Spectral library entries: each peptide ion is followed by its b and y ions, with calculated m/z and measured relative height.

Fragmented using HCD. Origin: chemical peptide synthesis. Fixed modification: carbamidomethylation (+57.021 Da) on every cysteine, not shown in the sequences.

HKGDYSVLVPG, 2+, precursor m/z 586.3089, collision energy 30
173.092	100	y2
266.161	3	b2
272.160	3	y3
394.190	7	b7 2+
438.210	2	b4
450.732	8	b8 2+
500.267	1	b9 2+
601.273	2	b5
688.305	2	b6
787.373	11	b7
900.457	23	b8
999.526	42	b9

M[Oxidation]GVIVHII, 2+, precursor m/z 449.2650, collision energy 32
132.102	23	y1
205.064	77	b2
245.186	47	y2
297.702	7	y5 2+
304.133	87	b3
327.176	38	b6 2+
382.245	100	y3
417.217	20	b4
481.313	48	y4
516.285	42	b5
594.397	48	y5
653.344	20	b6
693.466	10	y6
750.487	13	y7

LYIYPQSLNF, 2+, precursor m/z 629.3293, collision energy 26
166.086	52	y1
277.155	71	b2
280.129	34	y2
390.239	61	b3
393.213	2	y3
480.245	3	y4
553.302	15	b4
608.304	4	y5
650.355	2	b5
705.357	100	y6
778.413	8	b6
865.445	12	b7
868.420	18	y7
978.529	12	b8
981.504	4	y8
1092.572	10	b9

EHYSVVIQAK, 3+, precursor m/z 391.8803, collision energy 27
147.113	15	y1
218.150	34	y2
230.150	12	y4 2+
267.109	39	b2
346.208	25	y3
430.172	32	b3
459.293	100	y4
517.204	31	b4
558.361	52	y5
616.273	23	b5
715.341	8	b6

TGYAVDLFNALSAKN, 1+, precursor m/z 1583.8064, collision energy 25
603.346	33	y6
717.389	59	y7
720.356	13	b7
864.457	35	y8
867.425	30	b8
977.541	80	y9
981.468	25	b9
1052.505	100	b10
1092.568	31	y10
1165.589	68	b11
1252.621	38	b12
1323.658	24	b13
1451.753	37	b14

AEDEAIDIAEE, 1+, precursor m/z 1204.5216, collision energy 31
201.087	31	b2
277.103	4	y2
316.114	100	b3
348.140	4	y3
445.157	46	b4
516.194	72	b5
629.278	25	b6
744.305	46	b7
857.389	9	b8

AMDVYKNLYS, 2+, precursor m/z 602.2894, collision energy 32
106.050	25	y1
203.085	50	b2
269.113	38	y2
318.112	100	b3
417.180	22	b4
468.236	3	b8 2+
580.244	17	b5
624.335	24	y5
708.339	13	b6
787.398	32	y6
822.381	66	b7
886.467	7	y7
935.466	62	b8
1001.494	23	y8

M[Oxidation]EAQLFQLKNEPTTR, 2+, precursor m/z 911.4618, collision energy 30
175.119	12	y1
277.085	31	b2
348.122	34	b3
474.267	84	y4
476.181	27	b4
589.265	13	b5
603.310	28	y5
717.353	68	y6
737.904	24	y12 2+
773.423	62	y13 2+
845.448	68	y7
958.532	65	y8
1086.590	59	y9
1233.659	100	y10
1346.743	48	y11
1348.657	12	b11
1474.801	11	y12

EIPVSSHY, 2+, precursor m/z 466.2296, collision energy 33
182.081	27	y1
243.134	9	b2
247.106	1	y4 2+
319.140	54	y2
345.166	100	y6 2+
406.172	16	y3
493.204	83	y4
592.273	54	y5
689.325	77	y6

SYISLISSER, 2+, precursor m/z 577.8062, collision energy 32
175.119	7	y1
251.103	54	b2
304.162	2	y2
364.187	8	b3
391.194	7	y3
451.219	5	b4
478.226	35	y4
564.303	2	b5
591.310	50	y5
704.394	26	y6
791.426	100	y7
904.510	45	y8

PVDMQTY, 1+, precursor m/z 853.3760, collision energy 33
182.081	8	y1
197.128	13	b2
283.129	4	y2
312.155	100	b3
411.187	4	y3
443.196	19	b4
571.254	18	b5
672.302	4	b6

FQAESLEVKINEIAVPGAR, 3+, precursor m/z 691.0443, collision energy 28
175.119	3	y1
200.619	2	y4 2+
276.134	39	b2
347.171	12	b3
400.230	32	y4
476.214	3	b4
499.299	10	y5
570.336	21	y6
584.346	7	y11 2+
630.335	2	b11 2+
633.880	8	y12 2+
676.330	2	b6
683.420	10	y7
694.856	3	b12 2+
698.401	8	y13 2+
754.943	8	y14 2+
798.459	21	y15 2+
862.981	24	y16 2+
898.499	100	y17 2+
904.441	5	b8
913.488	2	b17 2+
926.505	15	y9
962.529	2	y18 2+
1039.589	11	y10
1145.620	2	b10
1167.684	7	y11
1266.753	3	y12
1388.706	2	b12
1395.795	1	y13

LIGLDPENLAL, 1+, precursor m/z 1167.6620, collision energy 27
227.175	7	b2
284.197	5	b3
397.281	2	b4
430.266	2	y4
512.308	18	b5
609.361	1	b6
656.361	100	y6
738.403	14	b7
771.388	10	y7
852.446	37	b8
884.472	1	y8
941.494	10	y9
965.530	55	b9
1036.567	31	b10
1054.578	2	y10